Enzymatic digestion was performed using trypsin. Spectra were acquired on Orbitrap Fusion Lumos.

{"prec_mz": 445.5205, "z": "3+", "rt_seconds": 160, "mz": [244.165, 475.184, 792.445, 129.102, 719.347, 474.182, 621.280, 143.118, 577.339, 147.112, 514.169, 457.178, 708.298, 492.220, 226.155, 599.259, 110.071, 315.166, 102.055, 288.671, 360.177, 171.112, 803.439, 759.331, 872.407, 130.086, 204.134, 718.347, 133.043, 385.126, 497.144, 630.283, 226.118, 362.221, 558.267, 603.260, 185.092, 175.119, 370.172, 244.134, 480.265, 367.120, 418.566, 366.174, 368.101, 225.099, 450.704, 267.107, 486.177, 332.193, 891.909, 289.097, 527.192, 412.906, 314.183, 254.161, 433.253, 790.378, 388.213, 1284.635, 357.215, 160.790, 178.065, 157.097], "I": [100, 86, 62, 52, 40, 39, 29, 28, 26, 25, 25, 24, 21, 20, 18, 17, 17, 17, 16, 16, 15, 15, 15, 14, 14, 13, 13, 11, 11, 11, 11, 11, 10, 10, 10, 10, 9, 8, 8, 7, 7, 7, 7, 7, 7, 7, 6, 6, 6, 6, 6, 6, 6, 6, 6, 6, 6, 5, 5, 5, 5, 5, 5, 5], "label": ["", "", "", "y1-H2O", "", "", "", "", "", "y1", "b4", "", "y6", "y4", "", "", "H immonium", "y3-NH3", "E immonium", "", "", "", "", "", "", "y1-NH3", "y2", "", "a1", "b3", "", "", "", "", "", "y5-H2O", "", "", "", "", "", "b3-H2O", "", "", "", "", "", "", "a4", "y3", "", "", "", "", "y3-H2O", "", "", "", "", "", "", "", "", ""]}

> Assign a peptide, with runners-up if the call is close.
1) C[Carbamidomethyl]SHELSEC[Carbamidomethyl]QGK	99%

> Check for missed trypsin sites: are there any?
Zero missed sites.